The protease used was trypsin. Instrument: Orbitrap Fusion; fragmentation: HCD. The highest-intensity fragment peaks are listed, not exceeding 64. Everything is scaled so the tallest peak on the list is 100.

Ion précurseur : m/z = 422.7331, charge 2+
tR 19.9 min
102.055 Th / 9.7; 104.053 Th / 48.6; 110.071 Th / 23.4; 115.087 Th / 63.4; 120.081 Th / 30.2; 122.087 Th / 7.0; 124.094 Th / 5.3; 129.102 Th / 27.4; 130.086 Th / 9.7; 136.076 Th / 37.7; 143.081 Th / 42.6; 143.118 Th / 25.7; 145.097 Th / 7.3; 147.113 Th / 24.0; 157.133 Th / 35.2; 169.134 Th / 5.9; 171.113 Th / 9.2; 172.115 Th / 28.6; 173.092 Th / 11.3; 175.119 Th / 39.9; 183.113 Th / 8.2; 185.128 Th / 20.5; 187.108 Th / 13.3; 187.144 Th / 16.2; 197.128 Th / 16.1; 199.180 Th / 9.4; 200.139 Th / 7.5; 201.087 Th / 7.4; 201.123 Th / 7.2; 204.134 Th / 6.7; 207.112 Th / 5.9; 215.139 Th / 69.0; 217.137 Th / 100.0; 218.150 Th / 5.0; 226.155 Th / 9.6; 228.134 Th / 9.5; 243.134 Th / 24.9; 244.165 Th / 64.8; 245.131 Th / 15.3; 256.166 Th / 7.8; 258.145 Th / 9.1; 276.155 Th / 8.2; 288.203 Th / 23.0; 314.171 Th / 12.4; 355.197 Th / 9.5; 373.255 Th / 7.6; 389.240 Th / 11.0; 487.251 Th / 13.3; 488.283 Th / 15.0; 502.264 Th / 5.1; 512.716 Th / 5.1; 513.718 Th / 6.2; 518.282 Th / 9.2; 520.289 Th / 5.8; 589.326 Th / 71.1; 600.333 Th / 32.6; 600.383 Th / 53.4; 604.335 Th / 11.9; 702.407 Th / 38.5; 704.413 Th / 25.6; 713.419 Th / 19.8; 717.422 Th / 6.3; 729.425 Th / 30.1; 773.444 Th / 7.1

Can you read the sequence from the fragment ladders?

The 2+ precursor ion, m/z 422.7331, has neutral mass 843.452 Da.

The y-ion series, read from the C-terminus, with a start of 19.018 (water plus a proton):
y1 147.113: +128.095 = K
y2 244.165: +97.052 = P
y4 487.251: +243.086 = maybe D + Q, or E + N, or G + W; order not shown
y5 600.333: +113.082 = L/I
y6 713.419: +113.086 = L/I
Remainder from the last y ion to MH+: 131.04 = M

From these steps alone: MLL[243.086]PK. L is written for L/I.

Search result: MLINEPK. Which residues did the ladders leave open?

NE weighs 243.086, for the gap of 243.086.
The whole peptide comes to 843.452 Da, against 843.452 measured.

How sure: 0.99
Interpreted peaks:
y1 147.113
y2 244.165
y4 487.251
y5 600.333
y6 713.419
b2 245.131
y1-H2O 129.102
y1-NH3 130.086
y2-H2O 226.155
y3-H2O 355.197
a2 217.137
E immonium 102.055
M immonium 104.053